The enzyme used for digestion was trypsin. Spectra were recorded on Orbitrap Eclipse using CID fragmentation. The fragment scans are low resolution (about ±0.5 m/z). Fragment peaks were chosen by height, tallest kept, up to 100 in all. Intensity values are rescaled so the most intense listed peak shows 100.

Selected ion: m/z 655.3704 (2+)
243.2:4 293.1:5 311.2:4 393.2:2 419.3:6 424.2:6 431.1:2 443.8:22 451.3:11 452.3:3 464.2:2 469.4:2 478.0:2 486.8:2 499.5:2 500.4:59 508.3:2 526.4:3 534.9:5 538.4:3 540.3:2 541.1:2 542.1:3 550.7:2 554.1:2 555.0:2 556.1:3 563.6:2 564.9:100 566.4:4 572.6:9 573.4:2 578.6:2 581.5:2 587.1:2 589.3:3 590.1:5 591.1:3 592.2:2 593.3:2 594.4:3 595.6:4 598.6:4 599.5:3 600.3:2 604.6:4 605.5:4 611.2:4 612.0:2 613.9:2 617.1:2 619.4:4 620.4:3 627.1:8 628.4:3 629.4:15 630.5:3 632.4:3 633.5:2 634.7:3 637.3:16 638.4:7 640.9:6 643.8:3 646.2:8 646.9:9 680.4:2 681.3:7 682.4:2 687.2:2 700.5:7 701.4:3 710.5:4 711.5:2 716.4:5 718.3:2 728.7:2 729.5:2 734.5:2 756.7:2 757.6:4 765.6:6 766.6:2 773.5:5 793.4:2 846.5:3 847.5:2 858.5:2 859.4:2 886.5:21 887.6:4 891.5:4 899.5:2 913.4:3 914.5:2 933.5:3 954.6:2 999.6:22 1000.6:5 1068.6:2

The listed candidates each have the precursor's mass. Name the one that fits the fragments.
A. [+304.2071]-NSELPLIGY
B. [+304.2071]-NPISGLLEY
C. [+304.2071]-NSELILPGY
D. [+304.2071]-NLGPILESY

Best fit: B
Matches among the b and y ions: 2 for A, 11 for B, 2 for C and 3 for D.

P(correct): 0.99
Annotation: 293.1 (y2-H2O), 311.2 (y2), 419.3 (b1), 424.2 (y3), 594.4 (y5), 629.4 (b3), 630.5 (b3 iso1), 646.2 (precursor-H2O^2+), 681.3 (y6), 682.4 (y6 iso1), 716.4 (b4), 773.5 (b5), 886.5 (b6), 887.6 (b6 iso1), 891.5 (y8), 999.6 (b7), 1000.6 (b7 iso1)